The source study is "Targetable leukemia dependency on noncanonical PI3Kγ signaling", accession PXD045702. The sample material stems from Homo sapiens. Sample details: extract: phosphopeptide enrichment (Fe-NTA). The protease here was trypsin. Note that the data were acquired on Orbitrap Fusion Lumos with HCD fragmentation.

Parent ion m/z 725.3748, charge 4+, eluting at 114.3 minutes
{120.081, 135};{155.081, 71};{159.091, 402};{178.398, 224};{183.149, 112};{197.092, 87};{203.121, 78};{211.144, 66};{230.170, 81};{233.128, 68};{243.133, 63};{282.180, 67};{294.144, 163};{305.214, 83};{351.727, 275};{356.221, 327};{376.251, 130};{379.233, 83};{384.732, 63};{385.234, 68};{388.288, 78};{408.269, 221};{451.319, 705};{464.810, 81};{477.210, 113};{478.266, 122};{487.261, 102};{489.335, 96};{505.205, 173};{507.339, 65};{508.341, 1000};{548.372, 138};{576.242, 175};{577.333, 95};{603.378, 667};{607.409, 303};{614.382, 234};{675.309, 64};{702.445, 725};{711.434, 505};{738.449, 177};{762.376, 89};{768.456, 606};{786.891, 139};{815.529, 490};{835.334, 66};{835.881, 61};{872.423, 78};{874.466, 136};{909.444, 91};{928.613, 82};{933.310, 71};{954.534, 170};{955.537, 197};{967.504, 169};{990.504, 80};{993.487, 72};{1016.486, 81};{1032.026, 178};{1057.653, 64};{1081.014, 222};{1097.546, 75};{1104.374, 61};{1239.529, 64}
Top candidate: [+304.2071]-AINVLLEGNPDTHS[+79.9663]WEMVGK[+304.2071] [0.65]; [+304.2071]-AINVLLEGNPDT[+79.9663]HSWEMVGK[+304.2071] [0.30]
The peaks do not settle the modification site.
From protein: Ubiquitin-associated protein 2-like (UBAP2L, Q14157) | Organism: Homo sapiens | Measured neutral mass: 2897.470 Da
What each peak is for the first candidate: 508.34 (y2); 702.45 (b4); 451.32 (y1); 603.38 (b3); 815.53 (b5); 159.09 (immonium W); 607.41 (y3); 1081.01 (b16^2+); 1032.03 (b16-H3PO4^2+); 738.45 (y4); 967.50 (b15-H3PO4^2+); 786.89 (y11-H3PO4^2+); 874.47 (b14-H3PO4^2+); 376.25 (b1); 489.34 (b2); 305.21 (tag ion); 928.61 (b6); 1016.49 (b15^2+); 872.42 (y13-H3PO4^2+); 1097.55 (b17-H3PO4^2+); 993.49 (y15-H3PO4^2+); 1057.65 (b7); 243.13 (internal LE); 835.88 (y11^2+)